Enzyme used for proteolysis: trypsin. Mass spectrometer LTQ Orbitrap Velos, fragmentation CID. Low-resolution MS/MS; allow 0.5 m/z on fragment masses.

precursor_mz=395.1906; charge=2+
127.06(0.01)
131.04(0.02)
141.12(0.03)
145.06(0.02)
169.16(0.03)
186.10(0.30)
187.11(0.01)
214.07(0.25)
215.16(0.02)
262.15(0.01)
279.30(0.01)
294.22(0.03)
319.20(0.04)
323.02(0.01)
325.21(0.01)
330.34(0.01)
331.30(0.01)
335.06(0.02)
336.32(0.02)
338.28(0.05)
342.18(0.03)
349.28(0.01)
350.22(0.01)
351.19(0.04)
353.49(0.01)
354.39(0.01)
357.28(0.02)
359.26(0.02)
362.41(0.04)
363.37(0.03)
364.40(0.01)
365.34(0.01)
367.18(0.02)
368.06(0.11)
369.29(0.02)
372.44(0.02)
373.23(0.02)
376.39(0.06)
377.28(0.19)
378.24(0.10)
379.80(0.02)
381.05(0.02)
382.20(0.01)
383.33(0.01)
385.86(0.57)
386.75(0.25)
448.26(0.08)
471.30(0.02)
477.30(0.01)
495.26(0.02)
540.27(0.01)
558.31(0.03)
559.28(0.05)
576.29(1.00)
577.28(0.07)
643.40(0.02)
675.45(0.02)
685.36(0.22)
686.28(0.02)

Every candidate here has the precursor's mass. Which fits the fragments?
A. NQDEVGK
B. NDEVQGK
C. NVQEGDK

Candidate C, NVQEGDK. Count of matched b and y ions: 3 for A, 4 for B and 10 for C.

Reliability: high, 99%
Assignments:
- 319.20: y(3) +GDK
- 448.26: y(4) +E
- 576.29: y(5) +Q
- 338.28: y(6)^2 +V
- 214.07: b(2) +NV
- 342.18: b(3) +Q
- 558.31: y(5)-H2O
- 559.28: y(5)-NH3
- 186.10: a(2)
- 385.86: precursor-H2O^2
- 577.28: y(5) iso1